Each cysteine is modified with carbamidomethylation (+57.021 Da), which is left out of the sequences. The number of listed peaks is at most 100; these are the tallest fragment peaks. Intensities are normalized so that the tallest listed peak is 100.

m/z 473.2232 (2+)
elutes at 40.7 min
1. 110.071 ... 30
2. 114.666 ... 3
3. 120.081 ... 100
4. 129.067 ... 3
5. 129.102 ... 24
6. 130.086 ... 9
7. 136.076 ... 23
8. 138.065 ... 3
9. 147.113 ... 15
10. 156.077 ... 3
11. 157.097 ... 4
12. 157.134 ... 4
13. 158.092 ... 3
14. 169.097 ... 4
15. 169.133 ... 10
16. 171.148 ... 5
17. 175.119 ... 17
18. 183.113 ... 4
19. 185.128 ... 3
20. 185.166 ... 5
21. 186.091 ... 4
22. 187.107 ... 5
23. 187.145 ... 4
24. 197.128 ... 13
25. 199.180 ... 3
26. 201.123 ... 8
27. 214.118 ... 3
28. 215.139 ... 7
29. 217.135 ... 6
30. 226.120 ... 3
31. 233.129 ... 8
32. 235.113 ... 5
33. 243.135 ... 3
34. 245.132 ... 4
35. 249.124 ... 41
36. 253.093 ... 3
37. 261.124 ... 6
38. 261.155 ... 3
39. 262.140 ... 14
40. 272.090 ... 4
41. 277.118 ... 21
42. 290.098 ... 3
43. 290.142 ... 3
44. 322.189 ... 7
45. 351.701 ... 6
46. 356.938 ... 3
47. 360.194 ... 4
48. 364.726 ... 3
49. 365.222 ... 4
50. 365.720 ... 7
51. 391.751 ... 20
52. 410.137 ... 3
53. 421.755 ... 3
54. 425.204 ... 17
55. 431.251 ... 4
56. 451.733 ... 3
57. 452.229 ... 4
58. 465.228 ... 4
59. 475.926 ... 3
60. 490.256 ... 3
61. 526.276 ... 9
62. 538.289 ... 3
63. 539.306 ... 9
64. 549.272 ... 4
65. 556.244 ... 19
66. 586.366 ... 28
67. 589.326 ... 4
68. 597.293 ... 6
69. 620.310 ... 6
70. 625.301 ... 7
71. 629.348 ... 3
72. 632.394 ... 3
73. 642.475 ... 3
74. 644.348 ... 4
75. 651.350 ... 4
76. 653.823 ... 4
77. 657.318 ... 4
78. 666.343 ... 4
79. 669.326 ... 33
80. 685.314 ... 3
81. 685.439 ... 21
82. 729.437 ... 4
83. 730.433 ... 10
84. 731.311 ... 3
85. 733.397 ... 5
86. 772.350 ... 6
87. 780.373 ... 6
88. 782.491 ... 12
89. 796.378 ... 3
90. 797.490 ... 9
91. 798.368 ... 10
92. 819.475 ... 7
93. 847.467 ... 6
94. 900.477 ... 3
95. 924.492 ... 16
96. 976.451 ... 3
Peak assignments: 147.113 [y1+ +K], 262.140 [y2+ +D], 425.204 [y3+ +Y], 556.244 [y4+ +M], 669.326 [y5+ +I], 798.368 [y6+ +E], 277.118 [b2+ +FE], 129.102 [y1-H2O+], 130.086 [y1-NH3+], 249.124 [a2+], 410.137 [MYD internal], 120.081 [immonium F], 136.076 [immonium Y]
Call: FEIMYDK [secure, 99%]
Precursor mass error: +0.5 ppm | Explained intensity: 40% | Bond coverage: 6 of 6 | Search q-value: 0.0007 | Taxon: Mus musculus | Measured neutral mass: 944.432 Da

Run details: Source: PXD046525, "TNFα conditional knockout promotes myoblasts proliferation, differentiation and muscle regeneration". Biological source: Mus musculus. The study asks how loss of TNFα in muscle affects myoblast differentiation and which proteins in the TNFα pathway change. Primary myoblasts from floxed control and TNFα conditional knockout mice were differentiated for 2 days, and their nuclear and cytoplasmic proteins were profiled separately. Sample details: material: primary myoblasts; genotype: floxed control (Tnf flox); time: 2 days differentiation; extract: cytoplasmic protein fraction. Proteolysis was carried out with trypsin. MS instrument: Orbitrap Exploris 480 | fragmentation: HCD.